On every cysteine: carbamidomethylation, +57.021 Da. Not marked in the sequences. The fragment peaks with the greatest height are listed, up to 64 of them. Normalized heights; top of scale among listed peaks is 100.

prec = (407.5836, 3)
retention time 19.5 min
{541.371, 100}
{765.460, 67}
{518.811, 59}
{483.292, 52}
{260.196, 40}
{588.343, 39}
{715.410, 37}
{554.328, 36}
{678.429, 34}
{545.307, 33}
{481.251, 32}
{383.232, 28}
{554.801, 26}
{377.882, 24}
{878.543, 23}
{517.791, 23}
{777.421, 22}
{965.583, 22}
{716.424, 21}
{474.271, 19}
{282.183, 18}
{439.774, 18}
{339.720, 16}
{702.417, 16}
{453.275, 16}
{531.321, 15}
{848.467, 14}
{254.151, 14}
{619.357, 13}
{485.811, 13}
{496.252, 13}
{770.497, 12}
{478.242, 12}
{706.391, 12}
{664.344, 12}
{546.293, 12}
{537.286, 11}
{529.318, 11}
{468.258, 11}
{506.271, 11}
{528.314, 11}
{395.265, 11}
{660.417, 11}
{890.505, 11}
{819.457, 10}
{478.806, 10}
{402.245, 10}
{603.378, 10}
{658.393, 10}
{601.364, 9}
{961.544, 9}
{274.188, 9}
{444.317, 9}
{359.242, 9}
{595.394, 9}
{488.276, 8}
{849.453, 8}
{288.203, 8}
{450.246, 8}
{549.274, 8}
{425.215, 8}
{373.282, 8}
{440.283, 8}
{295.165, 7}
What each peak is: 260.196 is y2, 373.282 is y3, 444.317 is y4, 541.371 is y5, 678.429 is y6, 339.720 is y6^2+, 765.460 is y7, 383.232 is y7^2+, 878.543 is y8, 439.774 is y8^2+, 965.583 is y9, 483.292 is y9^2+, 518.811 is y10^2+, 554.328 is y11^2+, 777.421 is b8, 848.467 is b9, 961.544 is b10, 282.183 is int PAI, 395.265 is int PAIL, 425.215 is int SLSH
Candidates:
* LAASLSHPAILK, high, 99%
Chemical formula: C56H97N15O15
Calculated monoisotopic mass: 1219.7289 Da
Intensity explained: 49%
Observed mass: 1219.729 Da

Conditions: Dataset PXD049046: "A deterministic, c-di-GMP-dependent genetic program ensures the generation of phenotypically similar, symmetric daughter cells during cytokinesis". Organism: Myxococcus xanthus. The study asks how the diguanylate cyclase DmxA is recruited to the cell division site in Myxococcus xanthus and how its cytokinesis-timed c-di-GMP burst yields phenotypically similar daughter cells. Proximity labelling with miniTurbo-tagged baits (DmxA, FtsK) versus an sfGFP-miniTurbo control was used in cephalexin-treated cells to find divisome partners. Sample details: material: cells; treatment: biotin 100 µM and cephalexin 35 µg/ml; time: 4 h; medium: 1% CTT liquid medium; extract: streptavidin enrichment of biotinylated proteins, on-bead tryptic digest. Digestion of the proteins employed trypsin. Spectra were recorded on Orbitrap Exploris 480 using HCD fragmentation.